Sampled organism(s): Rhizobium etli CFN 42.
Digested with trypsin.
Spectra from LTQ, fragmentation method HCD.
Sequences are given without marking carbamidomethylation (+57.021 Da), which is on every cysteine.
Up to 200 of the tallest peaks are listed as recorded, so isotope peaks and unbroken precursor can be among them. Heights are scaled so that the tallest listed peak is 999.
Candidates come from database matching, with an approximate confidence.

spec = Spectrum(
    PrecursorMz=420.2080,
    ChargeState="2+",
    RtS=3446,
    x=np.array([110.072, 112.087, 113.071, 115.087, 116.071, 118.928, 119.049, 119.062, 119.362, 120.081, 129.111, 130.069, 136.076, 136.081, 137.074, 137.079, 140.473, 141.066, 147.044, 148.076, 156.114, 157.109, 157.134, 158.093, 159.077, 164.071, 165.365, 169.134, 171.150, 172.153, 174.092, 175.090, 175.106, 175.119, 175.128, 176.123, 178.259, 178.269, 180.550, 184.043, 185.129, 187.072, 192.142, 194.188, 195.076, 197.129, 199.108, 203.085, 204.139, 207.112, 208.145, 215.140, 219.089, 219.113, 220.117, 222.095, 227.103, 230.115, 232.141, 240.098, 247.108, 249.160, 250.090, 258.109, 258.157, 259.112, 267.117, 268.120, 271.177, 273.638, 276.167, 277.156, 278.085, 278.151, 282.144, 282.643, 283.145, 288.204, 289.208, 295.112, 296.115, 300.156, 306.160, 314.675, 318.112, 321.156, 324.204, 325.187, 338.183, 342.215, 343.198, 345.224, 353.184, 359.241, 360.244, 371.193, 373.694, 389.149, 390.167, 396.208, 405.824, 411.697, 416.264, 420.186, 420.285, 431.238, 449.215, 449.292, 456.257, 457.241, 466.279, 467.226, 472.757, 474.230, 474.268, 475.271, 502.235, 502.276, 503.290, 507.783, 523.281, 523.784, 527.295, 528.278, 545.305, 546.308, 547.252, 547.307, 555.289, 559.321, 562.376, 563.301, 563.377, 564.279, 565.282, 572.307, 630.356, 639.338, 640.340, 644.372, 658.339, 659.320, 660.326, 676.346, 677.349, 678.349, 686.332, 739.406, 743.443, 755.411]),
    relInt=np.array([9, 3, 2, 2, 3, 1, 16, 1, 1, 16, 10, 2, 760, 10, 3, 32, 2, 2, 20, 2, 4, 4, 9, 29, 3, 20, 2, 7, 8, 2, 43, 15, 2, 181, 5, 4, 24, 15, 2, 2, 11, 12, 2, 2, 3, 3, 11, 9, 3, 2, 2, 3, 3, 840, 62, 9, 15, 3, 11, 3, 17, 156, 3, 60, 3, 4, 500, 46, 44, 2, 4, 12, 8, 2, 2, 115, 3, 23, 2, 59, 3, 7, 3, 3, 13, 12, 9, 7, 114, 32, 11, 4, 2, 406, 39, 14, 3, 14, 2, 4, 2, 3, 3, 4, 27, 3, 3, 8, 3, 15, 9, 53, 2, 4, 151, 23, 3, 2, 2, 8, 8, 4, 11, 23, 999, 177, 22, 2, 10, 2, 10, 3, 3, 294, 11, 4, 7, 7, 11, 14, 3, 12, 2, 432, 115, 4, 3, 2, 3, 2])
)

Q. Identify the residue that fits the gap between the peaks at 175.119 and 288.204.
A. The residue mass of leucine or isoleucine (L/I) is 113.084, which matches the gap of 113.085.

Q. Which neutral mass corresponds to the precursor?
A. 838.401 Da, found by subtracting 1.00728 from the m/z and multiplying the difference by 2.

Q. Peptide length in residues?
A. Number of residues: 7.

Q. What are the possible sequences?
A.
  YMADALR (0.99)

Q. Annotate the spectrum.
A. y1 +R (175.119), y2 +L (288.204), y3 +A (359.241), y4 +D (474.268), y5 +A (545.305), y6 +M (676.346), b2 +YM (295.112), y1-H2O (157.109), y1-NH3 (158.093), y2-NH3 (271.177), y3-NH3 (342.215), y4-H2O (456.257), y4-NH3 (457.241), y5-H2O (527.295), y5-NH3 (528.278), y6-H2O (658.339), y6-NH3 (659.320), a2 (267.117), precursor-NH3²⁺ (411.697), AL-CO internal (157.134), AD-CO internal (159.077), MA-CO internal (175.090), AL internal (185.129), AD internal (187.072), MA internal (203.085), ADA internal (258.109), DAL internal (300.156), MAD internal (318.112), ADAL internal (371.193), MADA internal (389.149), imm. R-NH3 (112.087), imm. Y (136.076), imm. Y iso1 (137.079), y1 iso1 (176.123), ADA internal iso1 (259.112), a2 iso1 (268.120), y2 iso1 (289.208), b2 iso1 (296.115), y3 iso1 (360.244), y4 iso1 (475.271), y5 iso1 (546.308), y5 iso2 (547.307), y6-NH3 iso1 (660.326), y6 iso1 (677.349), y6 iso2 (678.349)

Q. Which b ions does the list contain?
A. b2.

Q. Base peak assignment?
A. The ion y5 accounts for m/z 545.305: the last 5 residues (ADALR), charge 1+.

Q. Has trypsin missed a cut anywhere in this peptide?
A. Zero missed sites.